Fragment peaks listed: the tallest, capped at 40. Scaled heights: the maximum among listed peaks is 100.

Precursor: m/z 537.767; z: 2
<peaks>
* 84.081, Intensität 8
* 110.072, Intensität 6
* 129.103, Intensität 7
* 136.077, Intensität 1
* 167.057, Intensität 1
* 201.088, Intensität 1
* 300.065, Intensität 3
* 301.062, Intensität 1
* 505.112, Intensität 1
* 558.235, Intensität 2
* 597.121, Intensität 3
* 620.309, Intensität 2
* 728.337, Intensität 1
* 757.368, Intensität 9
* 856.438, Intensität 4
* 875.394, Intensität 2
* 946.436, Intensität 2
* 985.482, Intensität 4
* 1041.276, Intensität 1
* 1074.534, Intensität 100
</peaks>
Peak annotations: [(1074.534, "parent+"), (757.368, "b7+"), (84.081, "imm. K-NH3"), (110.072, "imm. H"), (856.438, "b8+"), (985.482, "b9+"), (946.436, "y9+"), (620.309, "b6+"), (875.394, "y8+"), (201.088, "y2-H2O+")]
Candidates, best first:
* KAFSDAHVEA, 0.99
Mods: none
Backbone bonds with an ion: 6 of 9
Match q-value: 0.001
Protein: Atypical kinase COQ8B, mitochondrial (COQ8B, Q96D53)
Position in protein: 432-441
Organism: Homo sapiens
Precursor neutral mass: 1073.519 Da

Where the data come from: Organism of origin: Homo sapiens. The sample: run type: fraction series; strain: SK-N-MC expressing HLA-A*02:01; material: cells; health: Ewing sarcoma; treatment: untreated; extract: HLA class I peptides (bb7.2 immunoprecipitation); fraction: 2. No protease digestion was performed before the peptides were measured. Source instrument: Orbitrap Fusion.